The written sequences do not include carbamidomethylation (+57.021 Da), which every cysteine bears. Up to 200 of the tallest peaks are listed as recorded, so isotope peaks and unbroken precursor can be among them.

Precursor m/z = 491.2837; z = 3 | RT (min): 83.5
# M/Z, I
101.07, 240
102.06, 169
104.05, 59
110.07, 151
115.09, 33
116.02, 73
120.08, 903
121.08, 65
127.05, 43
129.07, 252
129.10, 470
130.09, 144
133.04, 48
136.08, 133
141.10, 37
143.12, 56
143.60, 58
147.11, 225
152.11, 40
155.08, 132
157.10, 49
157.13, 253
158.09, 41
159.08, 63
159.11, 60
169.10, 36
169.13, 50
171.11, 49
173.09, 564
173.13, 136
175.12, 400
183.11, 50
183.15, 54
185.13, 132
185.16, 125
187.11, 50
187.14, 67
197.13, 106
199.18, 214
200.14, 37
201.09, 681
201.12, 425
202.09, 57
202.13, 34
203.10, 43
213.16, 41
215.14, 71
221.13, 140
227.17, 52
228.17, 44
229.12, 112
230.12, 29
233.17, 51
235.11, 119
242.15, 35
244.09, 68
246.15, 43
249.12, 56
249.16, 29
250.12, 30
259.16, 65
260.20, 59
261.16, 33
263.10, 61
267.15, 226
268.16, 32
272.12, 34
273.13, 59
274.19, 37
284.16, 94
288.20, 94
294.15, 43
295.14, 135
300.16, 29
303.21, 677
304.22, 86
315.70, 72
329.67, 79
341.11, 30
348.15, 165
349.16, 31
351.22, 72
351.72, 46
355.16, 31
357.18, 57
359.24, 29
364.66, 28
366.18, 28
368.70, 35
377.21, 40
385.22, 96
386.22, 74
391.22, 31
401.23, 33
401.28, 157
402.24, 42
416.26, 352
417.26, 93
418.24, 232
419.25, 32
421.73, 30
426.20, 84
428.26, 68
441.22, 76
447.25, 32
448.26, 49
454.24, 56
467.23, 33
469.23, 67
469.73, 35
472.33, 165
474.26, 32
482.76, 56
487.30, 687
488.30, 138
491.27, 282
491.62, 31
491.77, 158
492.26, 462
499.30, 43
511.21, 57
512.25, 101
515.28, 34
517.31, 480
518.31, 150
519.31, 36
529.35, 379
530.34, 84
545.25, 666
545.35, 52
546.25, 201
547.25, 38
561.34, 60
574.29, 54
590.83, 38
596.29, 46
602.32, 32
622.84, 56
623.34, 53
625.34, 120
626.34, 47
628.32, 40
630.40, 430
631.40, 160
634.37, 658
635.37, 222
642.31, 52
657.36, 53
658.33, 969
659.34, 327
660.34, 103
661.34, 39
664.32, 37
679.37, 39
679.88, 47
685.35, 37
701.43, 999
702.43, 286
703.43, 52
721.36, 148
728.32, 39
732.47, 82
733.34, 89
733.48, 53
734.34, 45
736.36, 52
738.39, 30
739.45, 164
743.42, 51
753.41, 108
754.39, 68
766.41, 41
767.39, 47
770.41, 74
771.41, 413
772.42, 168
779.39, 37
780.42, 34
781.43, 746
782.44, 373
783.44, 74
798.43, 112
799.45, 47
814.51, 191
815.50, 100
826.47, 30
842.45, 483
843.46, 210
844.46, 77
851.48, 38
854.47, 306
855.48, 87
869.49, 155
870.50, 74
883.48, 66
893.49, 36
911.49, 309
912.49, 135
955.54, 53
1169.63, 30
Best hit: RLDCLLAIVDKR, confident, 99%
PTMs: only the fixed ones | Elemental formula: C63H114N20O18S | Calculated mass: 1470.8341 Da | Matched intensity: 33% | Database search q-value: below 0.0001 | Measured neutral mass: 1470.829 Da
Fragment annotation:
- 175.12: y_1
- 303.21: y_2
- 152.11: y_2^2
- 418.24: y_3
- 517.31: y_4
- 259.16: y_4^2
- 630.40: y_5
- 315.70: y_5^2
- 701.43: y_6
- 351.22: y_6^2
- 814.51: y_7
- 385.22: b_3
- 545.25: b_4
- 273.13: b_4^2
- 658.33: b_5
- 329.67: b_5^2
- 771.41: b_6
- 386.22: b_6^2
- 842.45: b_7
- 421.73: b_7^2
- 955.54: b_8
- 1169.63: b_10
- 158.09: y_1-NH3
- 143.60: y_2-NH3^2
- 499.30: y_4-H2O
- 753.41: b_6-H2O
- 754.39: b_6-NH3
- 377.21: b_6-H2O^2
- 743.42: a_6
- 133.04: imm C(cam)
- 304.22: y_2 iso1
- 351.72: y_6^2 iso1
- 518.31: y_4 iso1
- 519.31: y_4 iso2
- 546.25: b_4 iso1
- 547.25: b_4 iso2
- 631.40: y_5 iso1
- 659.34: b_5 iso1
- 660.34: b_5 iso2
- 661.34: b_5 iso3
- 702.43: y_6 iso1
- 772.42: b_6 iso1
- 843.46: b_7 iso1
- 844.46: b_7 iso2

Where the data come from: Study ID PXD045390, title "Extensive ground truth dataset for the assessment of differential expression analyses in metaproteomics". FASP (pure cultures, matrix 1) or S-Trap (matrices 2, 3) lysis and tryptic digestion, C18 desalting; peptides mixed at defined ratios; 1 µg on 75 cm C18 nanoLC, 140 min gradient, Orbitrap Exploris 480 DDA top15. The enzyme used for digestion was trypsin. Fragmentation was carried out by HCD, with Orbitrap Exploris 480 as the instrument.